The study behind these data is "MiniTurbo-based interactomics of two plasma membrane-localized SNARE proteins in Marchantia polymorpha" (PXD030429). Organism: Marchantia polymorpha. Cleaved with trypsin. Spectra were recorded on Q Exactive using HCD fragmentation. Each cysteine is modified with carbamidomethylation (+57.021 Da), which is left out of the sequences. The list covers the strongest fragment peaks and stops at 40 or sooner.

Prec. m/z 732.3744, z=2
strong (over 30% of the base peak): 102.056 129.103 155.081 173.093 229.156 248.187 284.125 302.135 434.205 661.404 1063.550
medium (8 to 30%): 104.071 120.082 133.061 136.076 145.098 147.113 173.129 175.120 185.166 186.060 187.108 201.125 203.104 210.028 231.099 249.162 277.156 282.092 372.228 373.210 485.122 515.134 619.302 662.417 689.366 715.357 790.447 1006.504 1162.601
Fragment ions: imm(E) 102.056, imm(Y) 136.076, a2 145.098, b2-H2O 155.081, b2 173.093, y1 175.120, int. TE-CO 203.104, int. TE 231.099, int. LY-CO 249.162, int. LY 277.156, b3-H2O 284.125, b3 302.135, y5 661.404, y6 790.447, y8 1006.504, y9 1063.550, y10 1162.601
Peptide: ATEVGSEEPLYIR [confident]
Elemental formula: C64H102N16O23
Share of listed intensity explained: 52%
Bonds covered: 7 of 12
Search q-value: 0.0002